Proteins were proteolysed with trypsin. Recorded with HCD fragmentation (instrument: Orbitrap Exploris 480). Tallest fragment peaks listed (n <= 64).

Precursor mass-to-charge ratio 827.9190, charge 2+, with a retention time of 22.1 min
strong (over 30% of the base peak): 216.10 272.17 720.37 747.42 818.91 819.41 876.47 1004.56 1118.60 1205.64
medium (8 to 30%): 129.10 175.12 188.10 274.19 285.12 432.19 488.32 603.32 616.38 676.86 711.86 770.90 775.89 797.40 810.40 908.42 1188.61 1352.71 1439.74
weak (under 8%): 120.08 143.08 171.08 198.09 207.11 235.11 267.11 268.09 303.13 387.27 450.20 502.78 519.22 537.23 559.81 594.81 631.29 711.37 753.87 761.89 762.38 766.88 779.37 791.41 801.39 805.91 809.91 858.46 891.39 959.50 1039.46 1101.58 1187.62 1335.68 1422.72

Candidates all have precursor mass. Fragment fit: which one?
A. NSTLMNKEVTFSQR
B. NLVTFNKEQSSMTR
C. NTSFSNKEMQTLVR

Answer: C

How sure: 99%
Fragment annotation:
- precursor-NH3++, 819.41
- y10, 1205.64
- y7, 876.47
- y12++, 720.37
- b2, 216.10
- precursor-H2O++, 818.91
- y6, 747.42
- y9, 1118.60
- y8, 1004.56
- y13++, 770.90
- y1, 175.12
- y11, 1352.71
- y11++, 676.86
- b3-H2O, 285.12
- y12, 1439.74
- a2, 188.10
- y10++, 603.32
- y5, 616.38
- y2, 274.19
- b4-H2O, 432.19
- y4, 488.32
- b8, 908.42
- y12-NH3++, 711.86
- y10-NH3, 1188.61
- y12-H2O++, 711.37
- b3, 303.13
- y13-NH3++, 762.38
- y3, 387.27
- b2-H2O, 198.09
- imm(F), 120.08
- y9-NH3, 1101.58
- int SF-CO, 207.11
- y13-H2O++, 761.89
- b5-H2O, 519.22
- b8-NH3, 891.39
- y12-NH3, 1422.72
- int SF, 235.11
- b9, 1039.46
- y9++, 559.81
- y10-H2O, 1187.62
- y11-NH3, 1335.68
- b5, 537.23
- y10-NH3++, 594.81
- b7, 779.37
- y8++, 502.78
- b4, 450.20
- y7-H2O, 858.46